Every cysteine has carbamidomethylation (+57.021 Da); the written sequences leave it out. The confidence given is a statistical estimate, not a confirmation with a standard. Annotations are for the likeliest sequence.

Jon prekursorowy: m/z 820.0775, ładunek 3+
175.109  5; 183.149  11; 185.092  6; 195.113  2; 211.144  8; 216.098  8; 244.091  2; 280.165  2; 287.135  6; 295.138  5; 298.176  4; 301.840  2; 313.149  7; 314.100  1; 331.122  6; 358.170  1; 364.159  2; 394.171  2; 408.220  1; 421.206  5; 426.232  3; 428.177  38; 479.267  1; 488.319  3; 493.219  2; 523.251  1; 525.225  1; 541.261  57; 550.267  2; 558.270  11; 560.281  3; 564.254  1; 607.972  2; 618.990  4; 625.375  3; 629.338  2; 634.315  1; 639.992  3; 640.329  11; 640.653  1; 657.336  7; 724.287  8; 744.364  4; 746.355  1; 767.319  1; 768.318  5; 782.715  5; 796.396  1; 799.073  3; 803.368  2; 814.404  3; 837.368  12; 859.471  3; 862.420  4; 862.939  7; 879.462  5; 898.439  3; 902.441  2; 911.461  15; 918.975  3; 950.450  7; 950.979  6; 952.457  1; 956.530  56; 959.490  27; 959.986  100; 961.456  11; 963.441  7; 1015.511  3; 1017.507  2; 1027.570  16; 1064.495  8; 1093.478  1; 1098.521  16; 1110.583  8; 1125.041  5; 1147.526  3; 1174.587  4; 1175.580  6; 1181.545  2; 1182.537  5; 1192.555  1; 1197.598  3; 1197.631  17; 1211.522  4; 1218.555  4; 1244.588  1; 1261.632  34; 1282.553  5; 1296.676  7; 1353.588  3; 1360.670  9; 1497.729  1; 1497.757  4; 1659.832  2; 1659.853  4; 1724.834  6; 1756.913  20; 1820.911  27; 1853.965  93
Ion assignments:
183.149: a2
211.144: b2
280.165: b3-H2O
295.138: internal PSQ-H2O
298.176: b3
313.149: internal PSQ
331.122: internal SQD
364.159: internal PEH
408.220: b4-H2O
421.206: internal PPPE
426.232: b4
428.177: internal PSQD
488.319: y4
523.251: b5-H2O
541.261: b5
558.270: internal PPPEH
560.281: internal PPEHV
625.375: y5
657.336: internal PPPEHV
814.404: precursor-NH3+++
859.471: y7
862.420: y15++
902.441: y16-NH3++
950.979: y17-NH3++
956.530: y8
959.490: y17++
961.456: b9
1027.570: y9
1098.521: b10
1174.587: y10
1197.598: b11
1197.631: y11-CH4SO
1244.588: y11-NH3
1261.632: y11
1497.757: y13
1659.853: y15-CH4SO
1756.913: y16-CH4SO
1820.911: y16
1853.965: y17-CH4SO
ID: LPSQDPPPEHVSM[Oxidation]APSFHTVLR (high)
PTMs: oxidation on M13
Chemical formula: C109H168N30O33S
Calculated monoisotopic mass: 2457.2111 Da
Bond coverage: 15 of 21
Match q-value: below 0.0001
Protein match: Clp R domain-containing protein (SMACR_08097, A0A8S8ZQW4)
Position in protein: 87-108
Protein's organism: Sordaria macrospora
Observed mass: 2457.211 Da
Residues the ladder does not order: L1-P2, P8-E9, S16-F17, T19-R22

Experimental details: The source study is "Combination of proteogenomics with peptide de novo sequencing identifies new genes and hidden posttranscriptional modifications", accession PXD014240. Source species: Sordaria macrospora. Conditions of this sample: strain: R19027 (wild type); genotype: wild type; genome: PRJNA391581; material: mycelium; time: 7 days; medium: BMM liquid medium; method: trypsin digestion, pH 8. Protease for the digest: trypsin.